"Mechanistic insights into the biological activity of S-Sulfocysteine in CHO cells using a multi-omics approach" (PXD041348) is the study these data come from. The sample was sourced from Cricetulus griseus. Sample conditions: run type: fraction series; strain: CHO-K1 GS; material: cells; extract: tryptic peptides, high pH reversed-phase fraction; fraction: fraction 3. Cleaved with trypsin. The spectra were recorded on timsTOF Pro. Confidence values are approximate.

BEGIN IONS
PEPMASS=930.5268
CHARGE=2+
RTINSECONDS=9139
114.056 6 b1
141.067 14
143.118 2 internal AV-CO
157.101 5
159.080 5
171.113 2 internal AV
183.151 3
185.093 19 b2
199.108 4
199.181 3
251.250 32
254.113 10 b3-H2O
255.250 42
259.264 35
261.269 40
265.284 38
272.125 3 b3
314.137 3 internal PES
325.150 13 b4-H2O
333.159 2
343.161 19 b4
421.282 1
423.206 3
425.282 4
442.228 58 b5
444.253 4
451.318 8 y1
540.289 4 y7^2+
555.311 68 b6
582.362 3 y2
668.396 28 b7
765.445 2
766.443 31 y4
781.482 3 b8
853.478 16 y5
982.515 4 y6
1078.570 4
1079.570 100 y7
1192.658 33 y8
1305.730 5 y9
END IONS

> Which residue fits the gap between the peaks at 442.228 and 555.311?
The match is leucine or isoleucine (L/I): gap 113.083, residue mass 113.084.

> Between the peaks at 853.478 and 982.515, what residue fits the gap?
The difference is 129.037, which corresponds to glutamate (E), residue mass 129.043.

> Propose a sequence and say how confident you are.
1. [+42.0106]-AASAVLILPESPSMK[+304.2071] | 99%